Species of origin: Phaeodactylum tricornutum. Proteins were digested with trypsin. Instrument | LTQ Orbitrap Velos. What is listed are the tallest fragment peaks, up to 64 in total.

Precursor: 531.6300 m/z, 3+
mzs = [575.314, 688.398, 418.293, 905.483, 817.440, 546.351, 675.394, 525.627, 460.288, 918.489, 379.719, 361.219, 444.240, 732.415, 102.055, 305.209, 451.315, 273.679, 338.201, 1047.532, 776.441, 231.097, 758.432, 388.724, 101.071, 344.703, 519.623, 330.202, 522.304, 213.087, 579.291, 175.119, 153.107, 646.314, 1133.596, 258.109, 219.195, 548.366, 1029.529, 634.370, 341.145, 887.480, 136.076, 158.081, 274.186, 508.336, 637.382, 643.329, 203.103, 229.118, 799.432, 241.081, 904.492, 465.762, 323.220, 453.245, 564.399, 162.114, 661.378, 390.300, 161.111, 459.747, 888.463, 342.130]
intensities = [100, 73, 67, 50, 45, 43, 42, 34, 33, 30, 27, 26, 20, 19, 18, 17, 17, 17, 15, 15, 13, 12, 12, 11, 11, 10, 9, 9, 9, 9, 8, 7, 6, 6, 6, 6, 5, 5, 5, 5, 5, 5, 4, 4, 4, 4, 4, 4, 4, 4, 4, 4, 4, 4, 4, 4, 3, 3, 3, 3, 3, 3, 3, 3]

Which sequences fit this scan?
* (itraq8)-LQETEIDVSVR (99%)

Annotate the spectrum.
575.314 y5+; 688.398 y6+; 418.293 b1+; 905.483 b5+; 817.440 y7+; 546.351 b2+; 675.394 b3+; 525.627 parent-H2O+++; 460.288 y4+; 918.489 y8+; 361.219 y3+; 102.055 imm(E); 1047.532 y9+; 776.441 b4+; 231.097 int(ET); 758.432 b4-H2O+; 101.071 imm(Q); 344.703 y6++; 213.087 int(ET-H2O); 579.291 y10-H2O++; 175.119 y1+; 1133.596 b7+; 258.109 int(QE); 1029.529 y9-H2O+; 887.480 b5-H2O+; 274.186 y2+; 203.103 int(ET-CO); 229.118 int(ID); 799.432 y7-H2O+; 390.300 a1+; 459.747 y8++; 888.463 b5-NH3+

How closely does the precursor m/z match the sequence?
Theory gives m/z 531.6314; the error is then -2.7 ppm.

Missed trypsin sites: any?
There are none.

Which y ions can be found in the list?
y1, y2, y3, y4, y5, y6, y7, y8 and y9.

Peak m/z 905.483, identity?
m/z 905.483, ion b5+, the first 5 residues (LQETE), charge 1+.